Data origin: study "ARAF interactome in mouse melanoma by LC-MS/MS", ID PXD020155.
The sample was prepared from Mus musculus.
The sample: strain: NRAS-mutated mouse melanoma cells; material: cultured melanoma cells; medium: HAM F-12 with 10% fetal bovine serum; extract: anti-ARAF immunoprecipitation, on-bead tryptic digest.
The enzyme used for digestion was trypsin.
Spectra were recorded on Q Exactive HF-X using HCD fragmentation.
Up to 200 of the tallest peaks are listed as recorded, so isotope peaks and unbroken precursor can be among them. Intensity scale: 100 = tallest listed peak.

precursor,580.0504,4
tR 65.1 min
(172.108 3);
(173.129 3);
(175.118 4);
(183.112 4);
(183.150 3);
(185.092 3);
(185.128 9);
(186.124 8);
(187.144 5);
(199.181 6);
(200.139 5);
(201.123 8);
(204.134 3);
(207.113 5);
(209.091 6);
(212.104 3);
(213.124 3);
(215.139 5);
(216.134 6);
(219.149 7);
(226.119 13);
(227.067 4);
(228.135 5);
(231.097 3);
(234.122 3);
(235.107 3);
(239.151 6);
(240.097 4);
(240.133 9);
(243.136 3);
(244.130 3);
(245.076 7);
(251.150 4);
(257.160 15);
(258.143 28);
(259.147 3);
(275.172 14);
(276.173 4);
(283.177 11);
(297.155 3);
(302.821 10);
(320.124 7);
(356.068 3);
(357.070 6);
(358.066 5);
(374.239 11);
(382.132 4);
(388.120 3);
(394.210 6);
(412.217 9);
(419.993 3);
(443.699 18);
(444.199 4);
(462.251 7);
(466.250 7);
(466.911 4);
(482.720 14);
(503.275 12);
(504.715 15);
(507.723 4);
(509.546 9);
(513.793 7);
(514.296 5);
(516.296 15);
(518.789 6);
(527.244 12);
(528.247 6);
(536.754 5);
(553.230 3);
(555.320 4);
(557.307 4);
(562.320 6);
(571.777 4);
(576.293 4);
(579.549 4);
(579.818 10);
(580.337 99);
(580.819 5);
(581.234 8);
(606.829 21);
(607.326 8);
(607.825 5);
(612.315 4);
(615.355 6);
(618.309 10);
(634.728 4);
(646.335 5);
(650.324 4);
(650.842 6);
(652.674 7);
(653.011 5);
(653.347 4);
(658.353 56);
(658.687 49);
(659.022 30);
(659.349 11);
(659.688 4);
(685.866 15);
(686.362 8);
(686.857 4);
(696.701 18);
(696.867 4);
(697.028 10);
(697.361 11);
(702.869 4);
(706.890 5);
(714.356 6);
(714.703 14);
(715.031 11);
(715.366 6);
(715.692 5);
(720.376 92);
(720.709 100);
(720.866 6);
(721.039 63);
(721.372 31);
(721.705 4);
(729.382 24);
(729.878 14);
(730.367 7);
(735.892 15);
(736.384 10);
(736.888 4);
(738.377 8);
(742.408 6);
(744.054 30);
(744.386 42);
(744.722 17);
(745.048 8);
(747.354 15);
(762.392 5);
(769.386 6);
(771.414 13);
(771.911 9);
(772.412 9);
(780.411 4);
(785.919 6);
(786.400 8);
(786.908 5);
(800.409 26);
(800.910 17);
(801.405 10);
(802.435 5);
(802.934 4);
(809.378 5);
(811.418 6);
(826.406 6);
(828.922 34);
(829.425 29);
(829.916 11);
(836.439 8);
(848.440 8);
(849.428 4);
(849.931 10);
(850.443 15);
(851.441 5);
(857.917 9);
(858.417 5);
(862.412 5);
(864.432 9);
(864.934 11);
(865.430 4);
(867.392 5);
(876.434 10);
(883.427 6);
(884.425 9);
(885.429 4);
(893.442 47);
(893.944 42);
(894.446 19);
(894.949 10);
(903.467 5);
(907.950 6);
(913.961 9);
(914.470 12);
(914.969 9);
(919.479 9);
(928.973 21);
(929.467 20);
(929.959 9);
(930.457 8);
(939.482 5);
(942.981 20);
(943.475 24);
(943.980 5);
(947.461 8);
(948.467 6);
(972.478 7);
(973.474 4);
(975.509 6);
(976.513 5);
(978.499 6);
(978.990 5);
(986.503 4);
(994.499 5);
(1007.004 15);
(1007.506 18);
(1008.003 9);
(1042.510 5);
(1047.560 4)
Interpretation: SAADGPRVFRVVDSIEDEVQK
P(correct): 99%
Also possible: none found
Matched intensity: 36% | Bonds covered: 11 of 20 | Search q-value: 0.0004 | Precursor neutral mass: 2316.172 Da
Annotation: 275.172 y2, 374.239 y3, 503.275 y4, 618.309 y5, 747.354 y6, 947.461 y8, 658.353 y17+++, 696.701 y18+++, 720.376 y19+++, 744.054 y20+++, 685.866 b13++, 729.382 b14++, 785.919 b15++, 850.443 b16++, 907.950 b17++, 972.478 b18++, 257.160 y2-H2O, 258.143 y2-NH3, 243.136 y4-H2O++, 978.499 y17-NH3++, 212.104 b3-H2O, 736.384 b8-H2O, 883.427 b9-H2O, 884.425 b9-NH3, 720.866 b14-NH3++, 259.147 y2-NH3 iso1, 276.173 y2 iso1, 658.687 y17+++ iso1, 659.022 y17+++ iso2, 686.362 b13++ iso1, 686.857 b13++ iso2, 720.709 y19+++ iso1, 721.039 y19+++ iso2, 721.372 y19+++ iso3, 729.878 b14++ iso1, 744.386 y20+++ iso1, 744.722 y20+++ iso2, 885.429 b9-NH3 iso1, 948.467 y8 iso1